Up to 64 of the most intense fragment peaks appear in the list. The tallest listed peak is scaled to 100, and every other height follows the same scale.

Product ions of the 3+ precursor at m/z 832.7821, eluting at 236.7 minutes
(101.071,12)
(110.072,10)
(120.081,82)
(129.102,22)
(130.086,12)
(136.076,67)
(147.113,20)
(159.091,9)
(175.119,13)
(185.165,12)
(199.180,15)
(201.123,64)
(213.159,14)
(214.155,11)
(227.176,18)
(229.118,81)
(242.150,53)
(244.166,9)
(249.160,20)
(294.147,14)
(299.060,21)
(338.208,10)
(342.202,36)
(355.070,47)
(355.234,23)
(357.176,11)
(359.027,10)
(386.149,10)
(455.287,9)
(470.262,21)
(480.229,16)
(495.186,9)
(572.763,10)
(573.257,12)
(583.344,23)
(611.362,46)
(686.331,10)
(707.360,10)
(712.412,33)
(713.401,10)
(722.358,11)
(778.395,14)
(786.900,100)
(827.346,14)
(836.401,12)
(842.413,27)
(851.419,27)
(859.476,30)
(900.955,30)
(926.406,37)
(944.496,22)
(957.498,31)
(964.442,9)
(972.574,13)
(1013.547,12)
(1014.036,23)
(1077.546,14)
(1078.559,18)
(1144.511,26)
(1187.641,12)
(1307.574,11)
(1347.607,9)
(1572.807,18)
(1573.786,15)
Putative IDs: {"DLLQLLVEPC(cam)QSQLFTPNRPK": "firm, 99%"}
Precursor error: +1.5 ppm
Intensity explained: 64%
Backbone bonds with an ion: 13 of 20
Protein's organism: Homo sapiens
Measured neutral mass: 2495.324 Da
Stretches of unproven order: D1-L2, P9-Q11, S12-L14, P17-R19
Fragment matches: 786.900 y13++, 120.081 Imm-F, 229.118 b2, 201.123 a2, 242.150 internal LQ, 611.362 y5, 342.202 b3, 712.412 y6, 957.498 y16++, 859.476 y7, 900.955 y15++, 851.419 y14++, 842.413 y14-H2O++, 1014.036 y17++, 355.234 internal LLQ, 583.344 b5, 129.102 y1-H2O, 470.262 b4, 147.113 y1, 227.176 internal LL, 1572.807 y13, 199.180 internal LL-CO, 778.395 y13-NH3++, 213.159 internal LV, 185.165 internal LV-CO, 130.086 y1-NH3, 101.071 Imm-Q, 1187.641 y10, 214.155 internal LQ-CO, 386.149 internal PC(cam)Q, 244.166 y2, 455.287 internal LLVE

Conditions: The sample originates from Homo sapiens. Conditions of this sample: material: ejaculated spermatozoa. Digestion protease: trypsin. The fragmentation method was HCD.